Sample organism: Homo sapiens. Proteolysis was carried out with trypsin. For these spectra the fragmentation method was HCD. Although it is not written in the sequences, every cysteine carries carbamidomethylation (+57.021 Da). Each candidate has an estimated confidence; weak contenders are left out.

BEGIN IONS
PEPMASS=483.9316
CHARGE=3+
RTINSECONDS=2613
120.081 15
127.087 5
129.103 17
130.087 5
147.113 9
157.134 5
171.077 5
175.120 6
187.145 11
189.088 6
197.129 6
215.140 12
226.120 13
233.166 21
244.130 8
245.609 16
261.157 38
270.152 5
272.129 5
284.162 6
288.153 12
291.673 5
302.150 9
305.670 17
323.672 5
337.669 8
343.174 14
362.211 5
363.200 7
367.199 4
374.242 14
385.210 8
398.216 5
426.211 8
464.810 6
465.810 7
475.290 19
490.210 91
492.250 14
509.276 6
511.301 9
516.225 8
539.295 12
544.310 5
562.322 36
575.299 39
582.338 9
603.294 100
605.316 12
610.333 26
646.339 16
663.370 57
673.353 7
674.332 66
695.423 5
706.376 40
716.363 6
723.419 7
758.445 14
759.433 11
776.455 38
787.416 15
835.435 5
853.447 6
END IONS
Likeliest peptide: DRAM(+15.99)LALTSTLNK (confidence 99%)
Formula: C60H108N18O21S
Calculated monoisotopic mass: 1448.7657 Da
Mass error: +5.0 ppm
Protein: Protein OS-9 (OS9, Q13438)
Taxon: Homo sapiens
Neutral mass: 1448.773 Da
Order taken from the database: D1-A3
Peak annotations: 129.103 [y(1)-H2O], 130.087 [y(1)-NH3], 147.113 [y(1)], 171.077 [int TS-H2O], 187.145 [int LT-CO], 189.088 [int TS], 197.129 [int LT-H2O], 215.140 [int LT], 244.130 [y(2)-NH3], 245.609 [b(4) 2+], 261.157 [y(2)], 302.150 [b(5) 2+], 323.672 [y(6)-NH3 2+], 337.669 [b(6) 2+], 343.174 [b(3)], 374.242 [y(3)], 385.210 [b(7)-H2O 2+], 426.211 [b(4)-CH4SO], 475.290 [y(4)], 490.210 [b(4)], 539.295 [b(5)-CH4SO], 544.310 [y(5)-H2O], 562.322 [y(5)], 575.299 [a(5)], 603.294 [b(5)], 610.333 [b(6)-CH4SO], 646.339 [y(6)-NH3], 663.370 [y(6)], 674.332 [b(6)], 723.419 [b(7)-CH4SO], 758.445 [y(7)-H2O], 759.433 [y(7)-NH3], 776.455 [y(7)], 787.416 [b(7)]